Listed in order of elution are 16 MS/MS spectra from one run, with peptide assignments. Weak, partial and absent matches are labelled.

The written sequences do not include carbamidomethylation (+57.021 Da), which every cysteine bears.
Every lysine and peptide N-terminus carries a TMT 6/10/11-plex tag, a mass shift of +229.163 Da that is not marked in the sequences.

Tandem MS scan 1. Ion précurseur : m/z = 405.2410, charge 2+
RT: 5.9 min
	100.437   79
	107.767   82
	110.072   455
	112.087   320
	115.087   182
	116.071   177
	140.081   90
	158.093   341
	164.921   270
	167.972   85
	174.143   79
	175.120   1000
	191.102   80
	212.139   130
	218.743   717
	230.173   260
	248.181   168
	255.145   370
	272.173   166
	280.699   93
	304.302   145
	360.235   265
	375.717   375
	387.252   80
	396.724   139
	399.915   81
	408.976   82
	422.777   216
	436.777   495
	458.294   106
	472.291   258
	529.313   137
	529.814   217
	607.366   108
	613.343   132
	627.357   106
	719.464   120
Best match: unknown

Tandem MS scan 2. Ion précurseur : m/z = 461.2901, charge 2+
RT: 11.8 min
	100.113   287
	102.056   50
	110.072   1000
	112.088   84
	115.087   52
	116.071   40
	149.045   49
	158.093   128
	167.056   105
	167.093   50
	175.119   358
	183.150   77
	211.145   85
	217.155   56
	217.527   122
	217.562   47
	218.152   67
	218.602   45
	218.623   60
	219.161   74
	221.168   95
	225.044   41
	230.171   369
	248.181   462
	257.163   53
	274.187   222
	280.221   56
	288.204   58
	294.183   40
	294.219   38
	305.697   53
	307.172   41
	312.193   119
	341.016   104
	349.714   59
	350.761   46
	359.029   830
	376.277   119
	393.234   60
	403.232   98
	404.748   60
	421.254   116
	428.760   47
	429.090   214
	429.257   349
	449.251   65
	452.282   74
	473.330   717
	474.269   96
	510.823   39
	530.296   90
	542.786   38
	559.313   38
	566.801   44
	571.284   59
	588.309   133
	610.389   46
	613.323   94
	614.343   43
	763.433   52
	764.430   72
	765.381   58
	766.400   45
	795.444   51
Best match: no confident match

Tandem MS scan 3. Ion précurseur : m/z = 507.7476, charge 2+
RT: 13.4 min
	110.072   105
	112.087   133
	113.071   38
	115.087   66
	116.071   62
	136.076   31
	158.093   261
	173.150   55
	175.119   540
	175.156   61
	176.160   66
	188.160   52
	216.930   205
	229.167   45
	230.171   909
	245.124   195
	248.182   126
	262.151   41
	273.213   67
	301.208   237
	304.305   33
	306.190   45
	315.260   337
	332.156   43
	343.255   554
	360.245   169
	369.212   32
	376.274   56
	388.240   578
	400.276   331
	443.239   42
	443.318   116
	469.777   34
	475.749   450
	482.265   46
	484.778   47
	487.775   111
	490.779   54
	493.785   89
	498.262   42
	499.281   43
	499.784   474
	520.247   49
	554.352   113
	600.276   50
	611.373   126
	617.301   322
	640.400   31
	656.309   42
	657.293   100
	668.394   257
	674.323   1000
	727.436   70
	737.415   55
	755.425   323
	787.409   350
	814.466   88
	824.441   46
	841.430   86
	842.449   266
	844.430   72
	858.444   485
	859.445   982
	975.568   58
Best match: not identified

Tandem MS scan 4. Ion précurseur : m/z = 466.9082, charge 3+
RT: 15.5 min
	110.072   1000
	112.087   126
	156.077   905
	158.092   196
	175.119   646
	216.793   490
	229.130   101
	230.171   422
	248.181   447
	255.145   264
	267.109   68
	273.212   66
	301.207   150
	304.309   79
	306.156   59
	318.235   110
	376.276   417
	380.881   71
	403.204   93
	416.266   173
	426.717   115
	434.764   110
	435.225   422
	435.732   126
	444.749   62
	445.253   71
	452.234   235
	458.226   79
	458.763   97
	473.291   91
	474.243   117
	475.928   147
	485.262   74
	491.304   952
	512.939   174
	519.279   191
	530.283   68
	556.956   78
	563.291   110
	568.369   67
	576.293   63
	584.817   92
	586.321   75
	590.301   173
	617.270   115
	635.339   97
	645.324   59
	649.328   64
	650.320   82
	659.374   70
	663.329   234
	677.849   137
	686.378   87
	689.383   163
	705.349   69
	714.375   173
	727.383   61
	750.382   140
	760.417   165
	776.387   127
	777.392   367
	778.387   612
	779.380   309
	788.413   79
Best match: TAAWEHAGGNR
Conf.: 0.60
Not ruled out: something unlisted - 0.40
Fragment assignments: 175.119 y1 | 403.204 y4 | 474.243 y5 | 306.156 y6++ | 473.291 b3 | 659.374 b4 | 788.413 b5 | 158.092 y1-NH3 | 760.417 a5 | 110.072 imm H | 112.087 imm R-NH3 | 230.171 tag ion

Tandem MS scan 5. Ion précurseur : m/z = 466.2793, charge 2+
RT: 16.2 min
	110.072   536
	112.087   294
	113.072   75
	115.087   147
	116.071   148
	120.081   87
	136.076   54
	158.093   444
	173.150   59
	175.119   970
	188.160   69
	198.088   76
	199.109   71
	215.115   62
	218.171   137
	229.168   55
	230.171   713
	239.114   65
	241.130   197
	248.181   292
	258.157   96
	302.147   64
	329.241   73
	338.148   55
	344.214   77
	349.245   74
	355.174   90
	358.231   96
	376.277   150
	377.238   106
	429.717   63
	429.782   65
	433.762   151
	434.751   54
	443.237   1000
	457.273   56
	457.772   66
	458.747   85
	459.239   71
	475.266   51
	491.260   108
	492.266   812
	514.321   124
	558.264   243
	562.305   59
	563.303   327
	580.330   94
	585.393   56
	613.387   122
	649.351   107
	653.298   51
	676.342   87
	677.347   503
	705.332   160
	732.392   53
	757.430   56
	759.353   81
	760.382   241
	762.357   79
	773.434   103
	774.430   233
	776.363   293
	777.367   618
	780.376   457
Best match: NLGVSGR
Conf.: 0.70
Not ruled out: something unlisted - 0.30
Fragment assignments: 175.119 y1 | 475.266 y5 | 344.214 b1 | 514.321 b3 | 613.387 b4 | 757.430 b6 | 158.093 y1-NH3 | 215.115 y2-NH3 | 302.147 y3-NH3 | 585.393 a4 | 457.273 precursor-H2O++ | 457.772 precursor-NH3++ | 112.087 imm R-NH3 | 230.171 tag ion

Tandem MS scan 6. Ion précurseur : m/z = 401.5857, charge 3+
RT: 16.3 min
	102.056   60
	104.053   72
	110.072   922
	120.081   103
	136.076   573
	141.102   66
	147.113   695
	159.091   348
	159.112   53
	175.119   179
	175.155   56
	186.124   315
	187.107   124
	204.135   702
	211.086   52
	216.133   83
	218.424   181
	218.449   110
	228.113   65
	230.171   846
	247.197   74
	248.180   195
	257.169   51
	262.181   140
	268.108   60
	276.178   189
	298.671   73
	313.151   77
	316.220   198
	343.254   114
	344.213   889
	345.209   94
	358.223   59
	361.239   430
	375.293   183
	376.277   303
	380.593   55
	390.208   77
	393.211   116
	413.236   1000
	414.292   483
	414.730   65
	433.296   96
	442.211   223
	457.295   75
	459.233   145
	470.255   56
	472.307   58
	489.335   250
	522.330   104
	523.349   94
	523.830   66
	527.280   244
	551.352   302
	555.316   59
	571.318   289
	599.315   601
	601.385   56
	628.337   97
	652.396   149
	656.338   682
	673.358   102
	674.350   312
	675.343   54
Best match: no reliable match

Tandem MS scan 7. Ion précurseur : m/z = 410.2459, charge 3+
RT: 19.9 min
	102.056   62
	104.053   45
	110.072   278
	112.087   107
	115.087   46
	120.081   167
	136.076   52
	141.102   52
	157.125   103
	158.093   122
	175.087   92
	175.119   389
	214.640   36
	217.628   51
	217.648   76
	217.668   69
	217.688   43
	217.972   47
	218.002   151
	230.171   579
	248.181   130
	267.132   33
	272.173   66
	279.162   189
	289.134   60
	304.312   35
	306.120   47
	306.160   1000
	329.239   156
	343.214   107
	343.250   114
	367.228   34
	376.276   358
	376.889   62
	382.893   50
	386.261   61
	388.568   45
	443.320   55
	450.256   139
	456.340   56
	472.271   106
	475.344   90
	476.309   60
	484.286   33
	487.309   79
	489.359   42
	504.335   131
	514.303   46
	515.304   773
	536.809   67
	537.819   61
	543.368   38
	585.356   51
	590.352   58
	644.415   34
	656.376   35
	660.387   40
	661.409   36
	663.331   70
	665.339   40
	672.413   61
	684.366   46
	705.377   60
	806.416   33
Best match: LLSEERPR
Conf.: 0.90
Chemical formula: C50[13C]4H94N15[15N]O16; Matched intensity: 25%; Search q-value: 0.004
Fragment assignments: 175.119 y1 | 272.173 y2 | 214.640 y3++ | 279.162 y4++ | 343.250 b1 | 456.340 b2 | 543.368 b3 | 672.413 b4 | 158.093 y1-NH3 | 644.415 a4 | 102.056 imm E | 112.087 imm R-NH3 | 230.171 tag ion

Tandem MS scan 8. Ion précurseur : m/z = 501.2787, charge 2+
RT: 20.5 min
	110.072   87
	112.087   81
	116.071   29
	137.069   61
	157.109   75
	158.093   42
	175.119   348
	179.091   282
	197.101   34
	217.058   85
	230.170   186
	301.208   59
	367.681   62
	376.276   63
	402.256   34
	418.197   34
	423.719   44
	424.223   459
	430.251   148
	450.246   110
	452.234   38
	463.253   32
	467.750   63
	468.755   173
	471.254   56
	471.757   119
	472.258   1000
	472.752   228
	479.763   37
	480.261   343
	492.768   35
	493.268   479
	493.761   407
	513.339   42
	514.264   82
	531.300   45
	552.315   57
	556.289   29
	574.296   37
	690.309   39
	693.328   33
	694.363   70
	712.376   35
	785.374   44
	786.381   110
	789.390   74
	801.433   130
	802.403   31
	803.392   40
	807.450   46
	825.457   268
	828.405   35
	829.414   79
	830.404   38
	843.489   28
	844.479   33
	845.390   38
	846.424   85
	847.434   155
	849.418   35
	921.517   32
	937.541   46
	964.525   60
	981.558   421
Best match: no peptide assigned

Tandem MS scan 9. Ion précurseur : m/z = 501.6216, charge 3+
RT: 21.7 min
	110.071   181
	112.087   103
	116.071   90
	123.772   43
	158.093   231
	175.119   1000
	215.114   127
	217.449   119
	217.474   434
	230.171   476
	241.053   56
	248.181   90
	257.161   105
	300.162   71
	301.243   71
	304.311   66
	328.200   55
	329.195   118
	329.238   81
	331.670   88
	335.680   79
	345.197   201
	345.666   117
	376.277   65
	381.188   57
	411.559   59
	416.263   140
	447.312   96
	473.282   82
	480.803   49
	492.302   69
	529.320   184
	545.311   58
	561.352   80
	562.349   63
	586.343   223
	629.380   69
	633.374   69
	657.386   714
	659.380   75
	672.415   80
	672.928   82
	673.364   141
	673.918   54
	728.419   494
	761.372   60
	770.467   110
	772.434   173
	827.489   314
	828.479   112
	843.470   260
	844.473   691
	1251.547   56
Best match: unassigned

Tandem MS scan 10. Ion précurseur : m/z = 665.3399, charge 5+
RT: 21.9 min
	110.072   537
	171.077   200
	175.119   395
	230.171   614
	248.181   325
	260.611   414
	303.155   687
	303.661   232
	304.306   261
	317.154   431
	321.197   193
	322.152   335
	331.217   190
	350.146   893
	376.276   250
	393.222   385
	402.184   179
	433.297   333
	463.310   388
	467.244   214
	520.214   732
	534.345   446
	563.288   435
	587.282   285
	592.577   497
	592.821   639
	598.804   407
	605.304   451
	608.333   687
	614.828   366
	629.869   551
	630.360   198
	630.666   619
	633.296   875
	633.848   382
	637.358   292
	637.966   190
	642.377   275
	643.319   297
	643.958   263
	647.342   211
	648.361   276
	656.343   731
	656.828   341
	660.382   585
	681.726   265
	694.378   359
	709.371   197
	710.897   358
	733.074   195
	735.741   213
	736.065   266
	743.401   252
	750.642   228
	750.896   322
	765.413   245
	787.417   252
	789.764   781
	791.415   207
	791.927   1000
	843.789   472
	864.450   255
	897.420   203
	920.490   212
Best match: no peptide assigned

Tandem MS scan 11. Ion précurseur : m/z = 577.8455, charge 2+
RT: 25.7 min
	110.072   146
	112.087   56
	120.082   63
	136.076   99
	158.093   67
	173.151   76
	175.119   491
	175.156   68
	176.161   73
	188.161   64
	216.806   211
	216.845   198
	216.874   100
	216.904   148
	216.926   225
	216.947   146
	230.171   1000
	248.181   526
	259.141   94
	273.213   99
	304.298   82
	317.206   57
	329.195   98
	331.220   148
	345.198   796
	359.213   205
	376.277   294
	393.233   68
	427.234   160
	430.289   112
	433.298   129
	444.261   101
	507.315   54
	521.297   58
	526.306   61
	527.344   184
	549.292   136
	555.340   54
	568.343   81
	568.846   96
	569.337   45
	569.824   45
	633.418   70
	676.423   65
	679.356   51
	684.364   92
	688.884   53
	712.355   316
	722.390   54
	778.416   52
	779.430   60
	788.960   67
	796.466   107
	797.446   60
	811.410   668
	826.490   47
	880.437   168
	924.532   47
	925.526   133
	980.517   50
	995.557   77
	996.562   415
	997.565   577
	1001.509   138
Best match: unknown

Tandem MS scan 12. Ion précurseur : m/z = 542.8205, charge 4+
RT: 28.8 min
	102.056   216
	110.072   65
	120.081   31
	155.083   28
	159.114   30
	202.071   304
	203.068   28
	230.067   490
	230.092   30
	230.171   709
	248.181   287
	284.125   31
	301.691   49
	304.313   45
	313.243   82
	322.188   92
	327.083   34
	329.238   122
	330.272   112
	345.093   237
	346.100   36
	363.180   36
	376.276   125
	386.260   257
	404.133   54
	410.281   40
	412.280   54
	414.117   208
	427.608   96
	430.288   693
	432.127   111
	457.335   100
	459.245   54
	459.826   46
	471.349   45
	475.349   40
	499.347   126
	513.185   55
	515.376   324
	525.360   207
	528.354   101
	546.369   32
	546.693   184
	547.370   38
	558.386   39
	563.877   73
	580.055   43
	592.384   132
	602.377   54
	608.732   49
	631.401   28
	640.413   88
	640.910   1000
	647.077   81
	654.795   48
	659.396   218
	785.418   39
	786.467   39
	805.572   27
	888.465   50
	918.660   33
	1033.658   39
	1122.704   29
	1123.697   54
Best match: unidentified

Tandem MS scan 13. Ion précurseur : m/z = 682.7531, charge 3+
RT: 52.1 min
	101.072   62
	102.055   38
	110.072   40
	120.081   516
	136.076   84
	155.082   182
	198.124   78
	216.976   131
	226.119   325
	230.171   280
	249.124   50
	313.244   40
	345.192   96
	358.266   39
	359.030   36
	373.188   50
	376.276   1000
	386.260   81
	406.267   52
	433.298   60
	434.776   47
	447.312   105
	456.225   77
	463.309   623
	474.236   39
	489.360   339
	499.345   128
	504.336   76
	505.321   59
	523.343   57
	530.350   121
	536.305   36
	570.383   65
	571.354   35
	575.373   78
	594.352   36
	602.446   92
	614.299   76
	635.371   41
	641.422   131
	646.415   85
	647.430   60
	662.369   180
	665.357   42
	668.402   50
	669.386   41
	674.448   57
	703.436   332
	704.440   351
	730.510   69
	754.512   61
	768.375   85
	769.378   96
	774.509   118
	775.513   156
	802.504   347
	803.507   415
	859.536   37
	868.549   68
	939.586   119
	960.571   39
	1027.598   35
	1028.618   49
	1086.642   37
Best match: unidentified

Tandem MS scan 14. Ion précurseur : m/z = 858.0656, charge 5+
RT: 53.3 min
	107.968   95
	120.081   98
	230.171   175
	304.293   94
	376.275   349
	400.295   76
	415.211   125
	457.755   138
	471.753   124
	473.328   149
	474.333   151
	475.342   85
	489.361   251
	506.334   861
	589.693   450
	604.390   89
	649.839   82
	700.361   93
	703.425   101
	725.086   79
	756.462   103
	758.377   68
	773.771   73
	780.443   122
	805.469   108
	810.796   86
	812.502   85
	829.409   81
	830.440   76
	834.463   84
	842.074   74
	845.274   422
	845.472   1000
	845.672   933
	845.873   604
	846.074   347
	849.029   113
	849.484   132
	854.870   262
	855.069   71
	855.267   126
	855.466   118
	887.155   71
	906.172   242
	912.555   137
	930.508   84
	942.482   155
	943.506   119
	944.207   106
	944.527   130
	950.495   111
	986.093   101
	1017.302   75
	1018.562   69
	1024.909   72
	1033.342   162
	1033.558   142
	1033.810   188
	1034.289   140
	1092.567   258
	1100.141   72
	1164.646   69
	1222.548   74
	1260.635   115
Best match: no confident match

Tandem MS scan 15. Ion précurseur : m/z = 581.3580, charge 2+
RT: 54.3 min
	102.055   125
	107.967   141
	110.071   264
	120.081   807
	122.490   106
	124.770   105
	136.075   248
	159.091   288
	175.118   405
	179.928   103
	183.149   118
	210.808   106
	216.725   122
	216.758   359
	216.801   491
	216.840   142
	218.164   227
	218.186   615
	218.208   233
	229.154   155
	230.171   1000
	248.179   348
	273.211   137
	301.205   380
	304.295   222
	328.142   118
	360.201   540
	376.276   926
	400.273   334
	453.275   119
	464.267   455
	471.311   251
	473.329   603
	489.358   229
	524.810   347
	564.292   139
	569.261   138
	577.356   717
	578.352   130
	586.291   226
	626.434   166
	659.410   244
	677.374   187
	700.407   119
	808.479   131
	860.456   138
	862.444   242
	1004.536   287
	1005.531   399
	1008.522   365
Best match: none found

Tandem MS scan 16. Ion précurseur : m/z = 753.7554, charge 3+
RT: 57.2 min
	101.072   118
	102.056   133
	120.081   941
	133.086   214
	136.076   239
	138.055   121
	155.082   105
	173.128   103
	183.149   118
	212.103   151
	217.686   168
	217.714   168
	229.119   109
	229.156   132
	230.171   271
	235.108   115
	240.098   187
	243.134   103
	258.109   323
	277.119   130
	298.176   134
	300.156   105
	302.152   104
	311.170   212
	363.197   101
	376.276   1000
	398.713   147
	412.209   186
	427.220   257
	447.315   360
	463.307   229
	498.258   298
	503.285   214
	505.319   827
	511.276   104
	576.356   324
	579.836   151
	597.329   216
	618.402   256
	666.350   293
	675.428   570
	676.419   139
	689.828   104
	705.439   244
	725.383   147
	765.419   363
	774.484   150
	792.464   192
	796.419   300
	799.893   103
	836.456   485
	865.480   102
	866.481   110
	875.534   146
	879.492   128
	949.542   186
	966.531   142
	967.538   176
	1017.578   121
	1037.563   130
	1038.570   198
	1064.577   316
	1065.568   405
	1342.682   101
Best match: unassigned
Some peaks fit a peptide that may have been co-isolated: LCYVALDFEQEMATAASSSSLEK (4+, m/z 752.88): 376.276 y1 | 503.285 b2 | 505.319 y2 | 618.402 y3 | 666.350 b3 | 705.439 y4 | 765.419 b4 | 792.464 y5 | 836.456 b5 | 879.492 y6 | 949.542 b6 | 966.531 y7 | 1037.563 y8

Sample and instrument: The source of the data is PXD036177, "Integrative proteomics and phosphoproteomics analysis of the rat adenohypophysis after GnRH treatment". Sample from Rattus norvegicus. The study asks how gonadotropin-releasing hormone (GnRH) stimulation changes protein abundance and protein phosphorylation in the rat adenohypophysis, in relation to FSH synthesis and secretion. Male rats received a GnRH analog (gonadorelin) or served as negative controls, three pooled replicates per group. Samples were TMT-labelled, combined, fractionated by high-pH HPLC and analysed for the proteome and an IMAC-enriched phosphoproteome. Sample conditions: material: adenohypophysis; multiplexed conditions: negative control and GnRH (gonadorelin) treated. Protein digestion was performed with trypsin. Acquired on Q Exactive HF with HCD.